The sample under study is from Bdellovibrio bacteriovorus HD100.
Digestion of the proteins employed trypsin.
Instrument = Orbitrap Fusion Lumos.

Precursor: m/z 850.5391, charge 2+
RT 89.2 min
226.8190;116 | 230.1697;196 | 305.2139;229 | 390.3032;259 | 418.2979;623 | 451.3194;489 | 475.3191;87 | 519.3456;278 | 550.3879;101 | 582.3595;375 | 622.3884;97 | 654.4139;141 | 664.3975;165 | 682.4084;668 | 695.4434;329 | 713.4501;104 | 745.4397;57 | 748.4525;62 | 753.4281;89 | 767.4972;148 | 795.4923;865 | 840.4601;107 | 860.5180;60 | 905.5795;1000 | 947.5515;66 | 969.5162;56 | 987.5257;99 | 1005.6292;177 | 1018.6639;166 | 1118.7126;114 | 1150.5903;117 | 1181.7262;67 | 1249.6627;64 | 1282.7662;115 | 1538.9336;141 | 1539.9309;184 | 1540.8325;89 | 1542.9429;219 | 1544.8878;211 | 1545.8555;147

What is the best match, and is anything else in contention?
(tmtpro)-ITYLPIIMK(tmtpro)
ID confidence: 0.99

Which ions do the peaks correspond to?
cleaved tag at 305.2139; a1 at 390.3032; b1 at 418.2979; y1 at 451.3194; b2 at 519.3456; y2 at 582.3595; a3 at 654.4139; b3-H2O at 664.3975; b3 at 682.4084; y3 at 695.4434; a4 at 767.4972; b4 at 795.4923; y5 at 905.5795; b6 at 1005.6292; y6 at 1018.6639; b7 at 1118.7126; y7 at 1181.7262; y8 at 1282.7662
Likely co-fragmented peptide: (tmtpro)-LGFMSFYVK(tmtpro)/2 at m/z 850.49, with b2 at 475.3191; y2 at 550.3879; b3 at 622.3884; y3 at 713.4501; b4 at 753.4281; b5 at 840.4601; y4 at 860.5180; y5 at 947.5515; b6 at 987.5257; b7 at 1150.5903; b8 at 1249.6627